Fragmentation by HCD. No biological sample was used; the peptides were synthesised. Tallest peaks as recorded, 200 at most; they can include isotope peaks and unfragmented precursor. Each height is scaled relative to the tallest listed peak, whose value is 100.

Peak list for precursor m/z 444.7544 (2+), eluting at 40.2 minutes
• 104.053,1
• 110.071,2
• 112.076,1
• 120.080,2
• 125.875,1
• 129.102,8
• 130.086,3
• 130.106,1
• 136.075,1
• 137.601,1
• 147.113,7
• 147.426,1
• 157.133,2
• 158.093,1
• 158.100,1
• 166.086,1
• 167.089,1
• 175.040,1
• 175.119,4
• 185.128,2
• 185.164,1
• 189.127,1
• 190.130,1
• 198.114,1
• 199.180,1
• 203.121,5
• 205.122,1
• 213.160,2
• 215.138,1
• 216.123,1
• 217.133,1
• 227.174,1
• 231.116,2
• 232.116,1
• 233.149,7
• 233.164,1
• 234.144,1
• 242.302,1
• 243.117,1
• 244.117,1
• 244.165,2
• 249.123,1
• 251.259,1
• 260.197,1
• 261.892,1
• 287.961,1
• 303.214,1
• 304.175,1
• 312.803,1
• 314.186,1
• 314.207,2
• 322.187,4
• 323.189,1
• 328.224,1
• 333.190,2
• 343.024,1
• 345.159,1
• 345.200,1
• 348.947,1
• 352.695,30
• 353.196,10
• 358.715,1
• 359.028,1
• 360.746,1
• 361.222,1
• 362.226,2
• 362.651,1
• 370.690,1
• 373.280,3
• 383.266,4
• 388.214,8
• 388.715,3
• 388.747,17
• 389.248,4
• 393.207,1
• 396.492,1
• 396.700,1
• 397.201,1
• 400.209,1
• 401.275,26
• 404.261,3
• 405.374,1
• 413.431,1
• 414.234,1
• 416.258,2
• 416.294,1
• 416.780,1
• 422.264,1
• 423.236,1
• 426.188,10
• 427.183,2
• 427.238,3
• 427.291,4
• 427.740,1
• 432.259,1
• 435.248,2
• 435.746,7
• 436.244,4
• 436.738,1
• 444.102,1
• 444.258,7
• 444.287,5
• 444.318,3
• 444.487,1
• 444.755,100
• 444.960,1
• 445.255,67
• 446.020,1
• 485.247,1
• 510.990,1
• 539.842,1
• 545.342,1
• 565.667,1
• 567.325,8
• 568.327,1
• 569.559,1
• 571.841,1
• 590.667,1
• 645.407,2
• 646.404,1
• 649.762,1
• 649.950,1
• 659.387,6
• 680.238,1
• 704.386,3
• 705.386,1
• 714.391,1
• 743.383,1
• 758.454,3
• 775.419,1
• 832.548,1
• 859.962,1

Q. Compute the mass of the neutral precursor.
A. The value is 887.494 Da, the product of (m/z − 1.00728) and 2.

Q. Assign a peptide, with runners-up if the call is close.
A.
* LAHYTKR - 99%

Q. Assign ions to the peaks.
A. 175.119 (y1), 303.214 (y2), 404.261 (y3), 567.325 (y4), 704.386 (y5), 352.695 (y5^2), 775.419 (y6), 388.214 (y6^2), 185.128 (b2), 322.187 (b3), 485.247 (b4), 714.391 (b6), 158.093 (y1-NH3), 304.175 (b3-H2O), 157.133 (a2), 435.746 (prec-H2O^2), 444.755 (prec^2), 110.071 (H immonium), 136.075 (Y immonium), 323.189 (b3 isotope), 353.196 (y5^2 isotope), 388.715 (y6^2 isotope), 436.244 (prec-H2O^2 isotope), 445.255 (prec^2 isotope), 568.327 (y4 isotope), 705.386 (y5 isotope)

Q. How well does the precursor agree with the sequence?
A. m/z (calc) = 444.7561; error = -3.9 ppm.